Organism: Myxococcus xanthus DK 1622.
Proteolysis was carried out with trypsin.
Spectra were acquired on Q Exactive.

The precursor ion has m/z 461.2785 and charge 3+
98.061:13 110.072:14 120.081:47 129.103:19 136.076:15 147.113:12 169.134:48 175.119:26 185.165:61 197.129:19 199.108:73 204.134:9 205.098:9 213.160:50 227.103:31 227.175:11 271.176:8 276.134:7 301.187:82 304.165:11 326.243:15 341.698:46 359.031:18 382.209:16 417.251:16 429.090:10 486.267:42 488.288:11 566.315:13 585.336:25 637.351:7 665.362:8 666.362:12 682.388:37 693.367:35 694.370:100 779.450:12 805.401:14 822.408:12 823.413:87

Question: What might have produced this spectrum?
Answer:
- IVIVFGAPVGQPGK [0.99]

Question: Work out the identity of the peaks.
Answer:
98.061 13 ?
110.072 14 ?
120.081 47 imm(F)
129.103 19 y1-H2O
136.076 15 ?
147.113 12 y1
169.134 48 ?
175.119 26 ?
185.165 61 a2
197.129 19 ?
199.108 73 ?
204.134 9 y2
205.098 9 ?
213.160 50 b2
227.103 31 ?
227.175 11 ?
271.176 8 ?
276.134 7 int(FGA)
301.187 82 y3
304.165 11 int(VFG)
326.243 15 b3
341.698 46 y7 2+
359.031 18 ?
382.209 16 int(PVGQ)
417.251 16 int(IVFG)
429.090 10 ?
486.267 42 y5
488.288 11 ?
566.315 13 ?
585.336 25 y6
637.351 7 ?
665.362 8 y7-NH3
666.362 12 ?
682.388 37 y7
693.367 35 ?
694.370 100 ?
779.450 12 ?
805.401 14 ?
822.408 12 ?
823.413 87 ?